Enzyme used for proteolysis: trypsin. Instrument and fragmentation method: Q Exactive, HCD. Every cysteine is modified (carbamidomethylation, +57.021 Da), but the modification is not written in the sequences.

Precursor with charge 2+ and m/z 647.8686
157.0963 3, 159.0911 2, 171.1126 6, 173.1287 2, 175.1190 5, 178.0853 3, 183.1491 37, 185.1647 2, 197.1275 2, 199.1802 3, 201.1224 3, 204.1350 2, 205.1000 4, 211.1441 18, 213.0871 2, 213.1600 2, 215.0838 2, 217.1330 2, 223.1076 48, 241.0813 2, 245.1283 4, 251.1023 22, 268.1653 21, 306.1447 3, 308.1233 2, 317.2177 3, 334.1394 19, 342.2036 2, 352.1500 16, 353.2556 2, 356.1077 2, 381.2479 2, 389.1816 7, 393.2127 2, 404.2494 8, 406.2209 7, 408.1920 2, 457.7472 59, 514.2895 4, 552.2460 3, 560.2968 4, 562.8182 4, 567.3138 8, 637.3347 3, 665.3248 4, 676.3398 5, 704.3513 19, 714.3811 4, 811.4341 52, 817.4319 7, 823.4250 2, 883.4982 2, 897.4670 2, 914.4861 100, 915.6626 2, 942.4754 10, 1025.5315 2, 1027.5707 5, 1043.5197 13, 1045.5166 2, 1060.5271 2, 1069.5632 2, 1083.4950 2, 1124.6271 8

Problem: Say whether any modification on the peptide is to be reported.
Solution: None to report.

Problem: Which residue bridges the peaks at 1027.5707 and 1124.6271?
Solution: Spacing 97.0564 -> proline (P), residue mass 97.0528.

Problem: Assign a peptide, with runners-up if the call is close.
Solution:
* GLPLPLGCNVVR (very high)

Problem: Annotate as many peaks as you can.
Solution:
ion	m/z
y1	175.1190
y6	704.3513
y7	817.4319
y8	914.4861
y8++	457.7472
y9	1027.5707
y9++	514.2895
y10	1124.6271
y10++	562.8182
b2	171.1126
b3	268.1653
b4	381.2479
y8-NH3	897.4670
a4	353.2556
internal LP-CO	183.1491
internal LP	211.1441